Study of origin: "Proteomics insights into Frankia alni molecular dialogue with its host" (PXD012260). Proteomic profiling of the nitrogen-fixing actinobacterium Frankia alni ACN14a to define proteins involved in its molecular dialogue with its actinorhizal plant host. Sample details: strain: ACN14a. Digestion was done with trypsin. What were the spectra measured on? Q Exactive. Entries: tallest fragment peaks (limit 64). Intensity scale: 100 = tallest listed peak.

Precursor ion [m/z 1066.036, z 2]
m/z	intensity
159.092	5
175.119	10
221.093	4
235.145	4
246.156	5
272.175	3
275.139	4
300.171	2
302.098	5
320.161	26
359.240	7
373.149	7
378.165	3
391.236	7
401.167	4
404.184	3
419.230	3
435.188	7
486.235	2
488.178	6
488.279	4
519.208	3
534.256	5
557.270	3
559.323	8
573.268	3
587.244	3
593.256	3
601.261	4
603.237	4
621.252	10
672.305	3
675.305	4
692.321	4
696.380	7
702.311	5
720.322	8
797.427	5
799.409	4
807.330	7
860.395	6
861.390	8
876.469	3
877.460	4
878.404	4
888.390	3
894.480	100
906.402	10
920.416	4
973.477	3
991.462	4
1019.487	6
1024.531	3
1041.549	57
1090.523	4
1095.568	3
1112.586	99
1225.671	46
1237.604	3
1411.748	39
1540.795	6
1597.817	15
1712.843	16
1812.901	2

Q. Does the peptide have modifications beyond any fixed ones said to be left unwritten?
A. None to report.

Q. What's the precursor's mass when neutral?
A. M = (m/z − 1.00728) × 2 = 2130.057 Da.

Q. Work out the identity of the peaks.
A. 159.092 imm(W), 175.119 y1+, 221.093 internal GY, 246.156 y2+, 272.175 internal WI-CO, 300.171 internal WI, 302.098 internal DGE, 320.161 b3+, 359.240 y3+, 373.149 internal GEW, 378.165 internal YVD, 391.236 a4+, 401.167 internal VDGE, 419.230 b4+, 435.188 internal GYVD, 486.235 internal GEWI, 488.178 internal DGEW, 488.279 y4+, 534.256 b5+, 559.323 y5+, 573.268 b6-H2O+, 696.380 y6+, 702.311 b7-H2O+, 720.322 b7+, 797.427 y7+, 799.409 y14++, 876.469 y8-H2O+, 877.460 y8-NH3+, 878.404 a8+, 888.390 b8-H2O+, 894.480 y8+, 906.402 b8+, 1019.487 b9+, 1024.531 y9-NH3+, 1041.549 y9+, 1090.523 b10+, 1095.568 y10-NH3+, 1112.586 y10+, 1225.671 y11+, 1411.748 y12+, 1540.795 y13+, 1597.817 y14+, 1712.843 y15+

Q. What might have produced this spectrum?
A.
1. VGYVDGEWIAFPTHAELAR, probability 99%

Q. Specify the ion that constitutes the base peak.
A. m/z 894.480 corresponds to y8+, i.e. the last 8 residues (PTHAELAR), charge 1+.

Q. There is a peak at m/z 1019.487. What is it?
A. At m/z 1019.487 the ion is b9+, which denotes the first 9 residues (VGYVDGEWI), charge 1+.